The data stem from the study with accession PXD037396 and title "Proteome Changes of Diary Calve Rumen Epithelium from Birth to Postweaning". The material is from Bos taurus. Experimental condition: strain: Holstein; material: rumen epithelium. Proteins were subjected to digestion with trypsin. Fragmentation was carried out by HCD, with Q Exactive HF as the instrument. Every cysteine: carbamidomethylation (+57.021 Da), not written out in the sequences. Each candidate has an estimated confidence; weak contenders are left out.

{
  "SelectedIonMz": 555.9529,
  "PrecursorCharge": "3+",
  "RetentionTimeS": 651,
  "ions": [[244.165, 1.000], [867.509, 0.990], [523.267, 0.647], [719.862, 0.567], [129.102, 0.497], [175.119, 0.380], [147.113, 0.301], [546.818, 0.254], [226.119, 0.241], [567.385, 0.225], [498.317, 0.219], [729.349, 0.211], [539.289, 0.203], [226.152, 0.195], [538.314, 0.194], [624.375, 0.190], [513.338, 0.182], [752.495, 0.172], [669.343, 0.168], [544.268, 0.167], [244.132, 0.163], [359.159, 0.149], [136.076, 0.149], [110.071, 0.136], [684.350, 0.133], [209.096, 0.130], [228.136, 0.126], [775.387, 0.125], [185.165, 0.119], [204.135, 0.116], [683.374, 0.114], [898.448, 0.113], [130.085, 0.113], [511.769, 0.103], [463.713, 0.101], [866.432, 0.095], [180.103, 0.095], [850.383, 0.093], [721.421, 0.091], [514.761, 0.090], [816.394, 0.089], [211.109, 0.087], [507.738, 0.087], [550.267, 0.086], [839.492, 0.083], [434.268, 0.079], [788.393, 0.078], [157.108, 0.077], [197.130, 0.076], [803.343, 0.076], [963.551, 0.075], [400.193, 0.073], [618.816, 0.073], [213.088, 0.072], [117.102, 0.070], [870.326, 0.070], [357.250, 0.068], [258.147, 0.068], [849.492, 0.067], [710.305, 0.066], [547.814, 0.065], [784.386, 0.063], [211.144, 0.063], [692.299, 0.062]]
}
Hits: {"VQTTVDRPQPMTHR": "99%"}
PTMs: none; Chemical formula: C69H116N24O22S; Theoretical neutral mass: 1664.8417 Da; Backbone bonds with an ion: 7 of 13; Protein match: BAG family molecular chaperone regulator 3 (BAG3, F1MIU2); Protein positions: 298-311; Species: Bos taurus; Measured neutral mass: 1664.837 Da; Stretches of unproven order: V1-Q2, V5-D6, P8-P10, M11-H13
Assigned peaks: {"175.119": "y1", "544.268": "y4", "866.432": "y7", "511.769": "y8^2", "618.816": "y10^2", "669.343": "y11^2", "719.862": "y12^2", "228.136": "b2", "157.108": "y1-18", "775.387": "y13-17^2", "211.109": "b2-17", "110.071": "imm(H)"}